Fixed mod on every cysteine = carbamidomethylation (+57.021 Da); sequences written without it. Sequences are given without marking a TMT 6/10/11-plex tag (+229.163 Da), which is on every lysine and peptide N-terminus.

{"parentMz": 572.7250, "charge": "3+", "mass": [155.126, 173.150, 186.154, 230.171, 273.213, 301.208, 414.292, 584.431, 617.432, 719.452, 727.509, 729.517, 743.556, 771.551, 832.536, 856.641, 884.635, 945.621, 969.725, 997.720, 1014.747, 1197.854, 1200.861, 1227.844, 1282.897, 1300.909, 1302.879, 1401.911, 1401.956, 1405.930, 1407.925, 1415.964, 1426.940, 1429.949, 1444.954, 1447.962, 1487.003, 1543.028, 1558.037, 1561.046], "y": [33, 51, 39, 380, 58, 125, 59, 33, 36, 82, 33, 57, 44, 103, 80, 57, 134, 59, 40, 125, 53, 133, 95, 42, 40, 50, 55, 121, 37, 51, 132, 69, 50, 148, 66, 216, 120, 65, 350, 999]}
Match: ALKLLKTEL 99%
Mods: only the fixed ones; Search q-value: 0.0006; Protein: Anterior gradient protein 2 homolog (AGR2, O95994); Organism: Homo sapiens; Measured neutral mass: 1715.153 Da; Order taken from the database: K6-L9
Peak identities: 230.171 [cleaved tag]; 273.213 [a1+]; 301.208 [b1+]; 414.292 [b2+]; 584.431 [internal LKL]; 719.452 [y4+]; 743.556 [a3+]; 771.551 [b3+]; 832.536 [y5+]; 856.641 [a4+]; 884.635 [b4+]; 945.621 [y6+]; 969.725 [a5+]; 997.720 [b5+]; 1302.879 [y7+]; 1415.964 [y8+]

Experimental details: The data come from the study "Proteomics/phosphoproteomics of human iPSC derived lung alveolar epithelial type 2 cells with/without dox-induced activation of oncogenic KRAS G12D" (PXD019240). Species of origin: Homo sapiens. Sample conditions: strain: iPSC line with NKX2-1 GFP and SFTPC tdTomato reporters; material: iPSC-derived alveolar epithelial type 2 cells; genotype: doxycycline-inducible KRAS G12D in AAVS1; extract: whole proteome; tmt mix: doxycycline vs vehicle. enzyme=trypsin. The spectra were recorded on Q Exactive HF-X. Fragment peaks have been charge-reduced to 1+ wherever their charge could be determined.